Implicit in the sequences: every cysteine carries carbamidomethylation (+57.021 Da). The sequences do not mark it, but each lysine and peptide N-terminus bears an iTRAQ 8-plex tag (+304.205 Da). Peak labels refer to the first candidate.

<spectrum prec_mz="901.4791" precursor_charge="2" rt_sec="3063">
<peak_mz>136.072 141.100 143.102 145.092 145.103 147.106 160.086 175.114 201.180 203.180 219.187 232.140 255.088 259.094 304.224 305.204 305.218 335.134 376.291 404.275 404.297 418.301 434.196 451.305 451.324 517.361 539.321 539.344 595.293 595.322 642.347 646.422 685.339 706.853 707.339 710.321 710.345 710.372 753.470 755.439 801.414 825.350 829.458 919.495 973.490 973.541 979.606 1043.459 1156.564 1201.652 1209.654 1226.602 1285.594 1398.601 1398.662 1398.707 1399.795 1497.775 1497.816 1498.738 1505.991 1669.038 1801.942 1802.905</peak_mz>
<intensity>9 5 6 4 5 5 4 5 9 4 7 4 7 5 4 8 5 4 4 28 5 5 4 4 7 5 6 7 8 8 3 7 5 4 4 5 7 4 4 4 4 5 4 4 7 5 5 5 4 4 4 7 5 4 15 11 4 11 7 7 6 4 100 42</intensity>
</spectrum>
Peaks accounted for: 595.293 -> y4, 710.321 -> y5 +D, 825.350 -> y6 +N(deam), 1398.601 -> y11, 404.275 -> b1 +V, 517.361 -> b2 +L, 376.291 -> a1
Ranked matches:
#1 VLEISMN(deam)DSWFR [40%]
#2 VLEISMNDSWFR at M+1 [25%]
Deamidation and a 13C precursor both add about 1 Da.
Neutral mass: 1800.944 Da

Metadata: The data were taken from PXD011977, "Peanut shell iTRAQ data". The sample was obtained from Arachis hypogaea. Recorded for this sample: run type: fraction series; material: shell; extract: high-pH reversed-phase peptide fraction; itraq channels: mixed treatment conditions. Enzymatic digestion was performed using trypsin. Spectrometer: TripleTOF 5600.